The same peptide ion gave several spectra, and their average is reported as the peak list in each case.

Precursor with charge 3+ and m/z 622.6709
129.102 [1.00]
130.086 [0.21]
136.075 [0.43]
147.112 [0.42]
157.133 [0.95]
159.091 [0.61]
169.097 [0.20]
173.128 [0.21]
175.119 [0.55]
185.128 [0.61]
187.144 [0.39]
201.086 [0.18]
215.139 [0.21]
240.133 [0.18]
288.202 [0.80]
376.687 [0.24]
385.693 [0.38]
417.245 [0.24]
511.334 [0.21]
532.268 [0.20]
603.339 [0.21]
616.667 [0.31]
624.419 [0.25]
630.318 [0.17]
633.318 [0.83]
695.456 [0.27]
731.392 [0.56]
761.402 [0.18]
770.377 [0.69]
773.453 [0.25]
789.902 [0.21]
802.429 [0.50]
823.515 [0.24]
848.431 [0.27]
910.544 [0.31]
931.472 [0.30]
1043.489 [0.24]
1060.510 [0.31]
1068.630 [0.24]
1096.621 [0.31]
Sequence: LRQLIAQSWHTDEIR [confident, 99%]
PTMs: none | Molecular formula: C82H132N26O24 | Intensity explained: 58% | Backbone bonds with an ion: 11 of 14 | Protein: Phosphoenolpyruvate carboxylase (ppc, P00864) | Location: 178-192 | Organism: Escherichia coli
Ions assigned: 157.13 internal IA-CO; 159.09 imm(W); 175.12 y1; 185.13 internal IA; 288.20 y2; 376.69 y6-H2O(2+); 385.69 y6(2+); 417.25 y3; 511.33 b4; 532.27 y4; 616.67 precursor-H2O(3+); 624.42 b5; 633.32 y5; 695.46 b6; 770.38 y6; 789.90 b13(2+); 823.52 b7; 910.54 b8; 1043.49 y8; 1068.63 a9; 1096.62 b9

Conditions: The sample was prepared from Escherichia coli. Note that fragmentation was by HCD.